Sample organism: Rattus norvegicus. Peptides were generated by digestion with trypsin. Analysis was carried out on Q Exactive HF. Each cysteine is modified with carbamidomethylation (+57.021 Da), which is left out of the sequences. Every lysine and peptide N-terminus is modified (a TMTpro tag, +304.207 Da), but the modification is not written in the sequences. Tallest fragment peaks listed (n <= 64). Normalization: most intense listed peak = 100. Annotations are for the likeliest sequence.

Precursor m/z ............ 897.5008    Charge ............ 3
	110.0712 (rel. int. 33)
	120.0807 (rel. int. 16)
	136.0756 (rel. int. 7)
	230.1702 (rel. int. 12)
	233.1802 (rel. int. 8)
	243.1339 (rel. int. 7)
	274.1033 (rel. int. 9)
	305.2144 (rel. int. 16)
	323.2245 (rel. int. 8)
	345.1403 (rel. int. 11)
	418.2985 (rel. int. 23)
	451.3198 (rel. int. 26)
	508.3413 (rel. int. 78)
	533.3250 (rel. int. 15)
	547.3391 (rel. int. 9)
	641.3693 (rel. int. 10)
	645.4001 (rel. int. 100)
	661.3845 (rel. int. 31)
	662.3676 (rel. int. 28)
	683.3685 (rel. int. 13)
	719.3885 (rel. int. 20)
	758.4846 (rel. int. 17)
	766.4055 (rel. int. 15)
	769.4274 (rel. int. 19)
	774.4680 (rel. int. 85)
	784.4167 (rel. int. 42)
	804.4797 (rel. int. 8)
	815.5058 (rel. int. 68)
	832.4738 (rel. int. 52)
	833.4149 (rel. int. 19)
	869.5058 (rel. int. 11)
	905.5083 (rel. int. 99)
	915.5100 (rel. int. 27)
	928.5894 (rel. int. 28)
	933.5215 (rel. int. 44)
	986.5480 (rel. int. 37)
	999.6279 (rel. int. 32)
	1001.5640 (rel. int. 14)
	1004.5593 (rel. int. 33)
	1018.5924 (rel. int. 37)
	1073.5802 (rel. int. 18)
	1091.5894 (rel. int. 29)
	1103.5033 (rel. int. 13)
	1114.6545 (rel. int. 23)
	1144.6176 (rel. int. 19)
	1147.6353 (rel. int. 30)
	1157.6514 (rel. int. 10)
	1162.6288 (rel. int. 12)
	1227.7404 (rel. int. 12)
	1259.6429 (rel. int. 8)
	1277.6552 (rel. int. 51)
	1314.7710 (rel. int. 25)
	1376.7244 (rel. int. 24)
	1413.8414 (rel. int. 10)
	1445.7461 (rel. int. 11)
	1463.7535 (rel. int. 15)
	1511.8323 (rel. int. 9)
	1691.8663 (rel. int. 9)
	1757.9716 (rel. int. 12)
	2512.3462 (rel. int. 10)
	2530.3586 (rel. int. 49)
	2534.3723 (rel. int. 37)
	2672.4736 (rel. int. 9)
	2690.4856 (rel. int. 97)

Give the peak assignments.
immonium H 110.0712, internal SAD 274.1033, tag ion 305.2144, internal ASAD 345.1403, b1 418.2985, y1 451.3198, y2 508.3413, b2 547.3391, y3 645.4001, b3 662.3676, b4 719.3885, y4 758.4846, a5 804.4797, y5 815.5058, b5 832.4738, b6-H2O 915.5100, y6 928.5894, b6 933.5215, y17²⁺ 986.5480, y7 999.6279, b7 1004.5593, b8-H2O 1073.5802, b8 1091.5894, y8 1114.6545, b9-H2O 1144.6176, b9 1162.6288, y9 1227.7404, b10-H2O 1259.6429, b10 1277.6552, y10 1314.7710, b11 1376.7244, y11 1413.8414, b12-H2O 1445.7461, b12 1463.7535, y12-NH3 1511.8323, b14 1691.8663, y15 1757.9716, precursor 2690.4856

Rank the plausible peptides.
LEN(deam)GLTASADVSLDALGLHGK, probability 95%

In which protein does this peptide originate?
Formin 2 (Fmn2, A0A8I6AUE2), residues 695 to 715.

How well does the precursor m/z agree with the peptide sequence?
Since the calculated m/z is 897.5001, the error works out to +0.8 ppm.

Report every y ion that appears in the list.
y1, y2, y3, y4, y5, y6, y7, y8, y9, y10, y11, y15 and y17.